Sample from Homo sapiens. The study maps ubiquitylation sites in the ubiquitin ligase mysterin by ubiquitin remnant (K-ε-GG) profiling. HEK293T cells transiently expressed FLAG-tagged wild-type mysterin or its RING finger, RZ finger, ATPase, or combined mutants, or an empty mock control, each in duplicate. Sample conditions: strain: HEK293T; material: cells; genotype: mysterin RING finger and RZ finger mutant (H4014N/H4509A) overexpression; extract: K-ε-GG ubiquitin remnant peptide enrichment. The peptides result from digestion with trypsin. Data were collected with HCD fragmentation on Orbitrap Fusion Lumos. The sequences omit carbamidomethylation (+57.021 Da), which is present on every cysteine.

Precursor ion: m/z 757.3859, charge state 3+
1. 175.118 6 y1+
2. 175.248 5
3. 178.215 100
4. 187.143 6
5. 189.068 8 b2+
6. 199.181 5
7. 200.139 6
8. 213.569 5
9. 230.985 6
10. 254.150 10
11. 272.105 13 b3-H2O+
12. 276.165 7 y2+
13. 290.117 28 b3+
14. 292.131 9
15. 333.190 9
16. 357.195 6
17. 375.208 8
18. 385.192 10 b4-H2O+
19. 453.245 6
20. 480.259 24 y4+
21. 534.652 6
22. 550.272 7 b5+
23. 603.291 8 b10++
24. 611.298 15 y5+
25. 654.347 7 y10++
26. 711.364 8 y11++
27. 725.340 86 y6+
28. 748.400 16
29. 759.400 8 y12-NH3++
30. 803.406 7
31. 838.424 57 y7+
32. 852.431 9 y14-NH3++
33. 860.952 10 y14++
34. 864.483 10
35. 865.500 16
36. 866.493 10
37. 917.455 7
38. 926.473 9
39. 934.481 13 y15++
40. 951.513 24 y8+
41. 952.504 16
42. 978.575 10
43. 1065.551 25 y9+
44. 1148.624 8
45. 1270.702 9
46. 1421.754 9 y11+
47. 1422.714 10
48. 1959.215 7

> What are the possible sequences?
- MGTLFGELNK[+114.0429]NLINMGFTR [0.99]

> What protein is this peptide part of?
Uncharacterized protein FAM241A (FAM241A, Q8N8J7), residues 71 to 89.

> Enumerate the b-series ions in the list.
b2, b3, b5 and b10.

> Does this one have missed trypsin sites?
Missed cleavages: none.